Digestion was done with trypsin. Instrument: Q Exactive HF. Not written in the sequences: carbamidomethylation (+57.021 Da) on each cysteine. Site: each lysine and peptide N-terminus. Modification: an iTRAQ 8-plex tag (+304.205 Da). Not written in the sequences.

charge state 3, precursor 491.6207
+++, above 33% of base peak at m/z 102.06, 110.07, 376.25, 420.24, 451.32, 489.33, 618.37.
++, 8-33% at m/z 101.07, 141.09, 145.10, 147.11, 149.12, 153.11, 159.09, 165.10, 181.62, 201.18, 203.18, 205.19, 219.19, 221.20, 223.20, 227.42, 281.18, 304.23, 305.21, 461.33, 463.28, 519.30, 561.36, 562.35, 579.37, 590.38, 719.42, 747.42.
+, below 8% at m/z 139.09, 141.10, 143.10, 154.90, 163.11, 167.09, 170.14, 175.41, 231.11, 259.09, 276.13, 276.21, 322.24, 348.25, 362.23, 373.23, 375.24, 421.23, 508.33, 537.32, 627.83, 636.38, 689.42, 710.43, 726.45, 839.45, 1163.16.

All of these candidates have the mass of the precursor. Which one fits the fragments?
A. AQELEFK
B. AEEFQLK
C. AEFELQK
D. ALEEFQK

Choose D, ALEEFQK.

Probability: 99%
Peak labels:
101.07 Imm-Q
102.06 Imm-E
348.25 a1
376.25 b1
451.32 y1
461.33 a2
489.33 b2
561.36 y2-H2O
562.35 y2-NH3
579.37 y2
590.38 a3
618.37 b3
719.42 a4
747.42 b4